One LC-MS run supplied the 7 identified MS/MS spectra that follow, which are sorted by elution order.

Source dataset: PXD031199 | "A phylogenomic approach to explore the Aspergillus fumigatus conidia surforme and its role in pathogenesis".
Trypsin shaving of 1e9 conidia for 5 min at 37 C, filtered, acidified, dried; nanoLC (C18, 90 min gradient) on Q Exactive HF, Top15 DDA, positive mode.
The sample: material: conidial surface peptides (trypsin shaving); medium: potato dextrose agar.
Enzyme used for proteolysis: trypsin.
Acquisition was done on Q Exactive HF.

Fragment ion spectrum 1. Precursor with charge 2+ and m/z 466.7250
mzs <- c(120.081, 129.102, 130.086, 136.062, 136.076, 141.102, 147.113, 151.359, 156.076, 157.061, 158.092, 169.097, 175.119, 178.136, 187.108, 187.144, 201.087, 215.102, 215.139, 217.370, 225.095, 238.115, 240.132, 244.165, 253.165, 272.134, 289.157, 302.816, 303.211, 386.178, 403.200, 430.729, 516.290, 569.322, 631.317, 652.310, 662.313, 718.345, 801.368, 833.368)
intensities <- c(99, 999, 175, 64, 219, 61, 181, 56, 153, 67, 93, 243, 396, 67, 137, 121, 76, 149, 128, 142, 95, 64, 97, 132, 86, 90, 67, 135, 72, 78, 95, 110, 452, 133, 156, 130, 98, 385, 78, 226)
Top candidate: VDSDLNNR 0.99
PTMs: none | Observed mass: 931.435 Da
Fragment ions: 175.12 y1, 289.16 y2, 403.20 y3, 516.29 y4, 631.32 y5, 718.35 y6, 833.37 y7, 215.10 b2, 158.09 y1-17, 272.13 y2-17, 386.18 y3-17, 187.11 a2

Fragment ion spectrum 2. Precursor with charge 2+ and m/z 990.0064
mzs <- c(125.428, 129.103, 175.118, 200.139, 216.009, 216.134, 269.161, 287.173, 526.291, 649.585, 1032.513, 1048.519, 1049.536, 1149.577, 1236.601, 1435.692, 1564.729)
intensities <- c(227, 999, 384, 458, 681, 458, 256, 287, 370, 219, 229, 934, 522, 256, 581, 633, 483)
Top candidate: SKAKEAQSTPTEATTSSVR 0.90
PTMs: none | Observed mass: 1977.998 Da
Fragment ions: 175.12 y1, 1048.52 y10, 1149.58 y11, 1236.60 y12, 1435.69 y14, 1564.73 y15, 216.13 b2, 287.17 b3, 269.16 b3-18, 526.29 b5-18, 200.14 internal KA

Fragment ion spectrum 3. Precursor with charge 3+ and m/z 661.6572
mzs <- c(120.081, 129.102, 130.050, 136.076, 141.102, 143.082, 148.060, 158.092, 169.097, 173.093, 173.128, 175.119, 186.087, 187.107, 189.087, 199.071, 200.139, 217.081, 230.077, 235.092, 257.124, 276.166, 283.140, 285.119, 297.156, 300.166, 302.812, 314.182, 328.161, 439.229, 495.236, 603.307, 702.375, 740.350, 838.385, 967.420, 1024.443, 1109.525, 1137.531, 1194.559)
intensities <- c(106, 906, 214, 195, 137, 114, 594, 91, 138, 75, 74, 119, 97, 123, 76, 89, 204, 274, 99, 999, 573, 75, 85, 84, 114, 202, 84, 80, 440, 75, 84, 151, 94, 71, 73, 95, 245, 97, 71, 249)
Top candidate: AANAKPPYHQTGGEGLGVSE 0.90
PTMs: none | Observed mass: 1981.950 Da
Fragment ions: 148.06 y1, 235.09 y2, 143.08 b2, 257.12 b3, 328.16 b4, 740.35 b15^2, 130.05 y1-18, 217.08 y2-18, 439.23 b5-17, 300.17 a4, 158.09 internal AN-28, 169.10 internal VS-18, 186.09 internal AN, 187.11 internal VS, 200.14 internal AK, 314.18 internal NAK, 495.24 internal PPYH, 136.08 imm Y

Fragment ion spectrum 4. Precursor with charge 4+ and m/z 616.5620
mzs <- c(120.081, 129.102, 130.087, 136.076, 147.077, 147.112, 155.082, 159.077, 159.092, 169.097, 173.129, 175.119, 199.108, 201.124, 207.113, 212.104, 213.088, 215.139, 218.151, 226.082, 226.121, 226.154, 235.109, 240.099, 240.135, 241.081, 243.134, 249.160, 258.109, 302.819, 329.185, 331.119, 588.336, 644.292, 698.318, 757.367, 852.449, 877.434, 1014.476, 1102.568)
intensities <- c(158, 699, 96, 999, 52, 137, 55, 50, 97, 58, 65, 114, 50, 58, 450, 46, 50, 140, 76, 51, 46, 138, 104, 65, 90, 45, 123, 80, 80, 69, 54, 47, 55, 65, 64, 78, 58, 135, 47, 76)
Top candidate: AYIEEQEKQELPKSSDEIQAK 0.90
PTMs: none | Observed mass: 2462.219 Da
Fragment ions: 147.11 y1, 218.15 y2, 588.34 y5, 877.43 y8, 1102.57 y10, 235.11 b2, 129.10 y1-18, 130.09 y1-17, 201.12 y2-17, 329.19 y3-17, 207.11 a2, 215.14 internal IE-28, 226.15 internal PK, 240.10 internal EQ-18, 243.13 internal IE, 258.11 internal EQ, 644.29 internal PKSSDE, 136.08 imm Y

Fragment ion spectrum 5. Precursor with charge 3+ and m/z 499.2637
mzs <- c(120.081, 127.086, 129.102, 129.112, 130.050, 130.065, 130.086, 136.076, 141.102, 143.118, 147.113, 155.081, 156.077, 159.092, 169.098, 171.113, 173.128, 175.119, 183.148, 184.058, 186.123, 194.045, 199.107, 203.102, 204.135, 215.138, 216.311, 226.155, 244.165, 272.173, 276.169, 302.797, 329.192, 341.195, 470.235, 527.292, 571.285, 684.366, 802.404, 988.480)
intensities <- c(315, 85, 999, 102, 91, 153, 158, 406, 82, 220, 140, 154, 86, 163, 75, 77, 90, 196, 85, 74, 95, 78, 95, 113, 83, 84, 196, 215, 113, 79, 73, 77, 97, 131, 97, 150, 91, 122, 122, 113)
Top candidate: NSEIAPTVLTEHGK 0.90
PTMs: none | Observed mass: 1494.769 Da
Fragment ions: 147.11 y1, 204.14 y2, 341.20 y3, 470.24 y4, 571.29 y5, 684.37 y6, 129.10 y1-18, 130.09 y1-17, 186.12 y2-18

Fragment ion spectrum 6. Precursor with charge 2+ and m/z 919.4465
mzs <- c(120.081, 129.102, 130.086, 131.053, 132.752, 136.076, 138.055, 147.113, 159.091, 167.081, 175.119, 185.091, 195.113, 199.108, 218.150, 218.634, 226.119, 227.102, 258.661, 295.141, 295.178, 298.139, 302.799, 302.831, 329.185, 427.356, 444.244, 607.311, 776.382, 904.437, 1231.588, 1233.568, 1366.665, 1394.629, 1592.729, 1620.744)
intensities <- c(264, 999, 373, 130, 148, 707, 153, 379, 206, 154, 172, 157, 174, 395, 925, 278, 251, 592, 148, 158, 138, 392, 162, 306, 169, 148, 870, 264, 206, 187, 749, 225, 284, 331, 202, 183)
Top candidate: [Gln->pyro-Glu]-QQPPWRQPTEYPEAK 0.90
PTMs: cyclisation to pyroglutamate on the N-terminus | Observed mass: 1836.878 Da
Fragment ions: 147.11 y1, 218.15 y2, 444.24 y4, 607.31 y5, 776.38 b6, 904.44 b7, 1231.59 b10, 1394.63 b11, 1620.74 b13, 129.10 y1-18, 130.09 y1-17, 329.19 y3-18, 195.11 internal PP, 199.11 internal PT, 226.12 internal QP, 227.10 internal PE, 298.14 internal PEA, 136.08 imm Y, 159.09 imm W

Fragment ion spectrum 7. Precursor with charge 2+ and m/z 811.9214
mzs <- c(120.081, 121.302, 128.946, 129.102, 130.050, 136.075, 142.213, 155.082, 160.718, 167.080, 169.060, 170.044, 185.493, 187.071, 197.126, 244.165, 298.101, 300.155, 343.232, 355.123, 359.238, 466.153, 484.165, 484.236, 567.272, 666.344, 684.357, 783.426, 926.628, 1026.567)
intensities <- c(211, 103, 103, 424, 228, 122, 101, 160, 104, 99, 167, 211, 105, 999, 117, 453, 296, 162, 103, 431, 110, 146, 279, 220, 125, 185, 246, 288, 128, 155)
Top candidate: [Gln->pyro-Glu]-QGEGELPGLTDTVVPK 0.90
PTMs: cyclisation to pyroglutamate on the N-terminus | Observed mass: 1621.828 Da
Fragment ions: 244.17 y2, 343.23 y3, 169.06 b2, 298.10 b3, 355.12 b4, 484.17 b5, 129.10 y1-18, 466.15 b5-18, 300.16 internal GEL, 484.24 internal PGLTD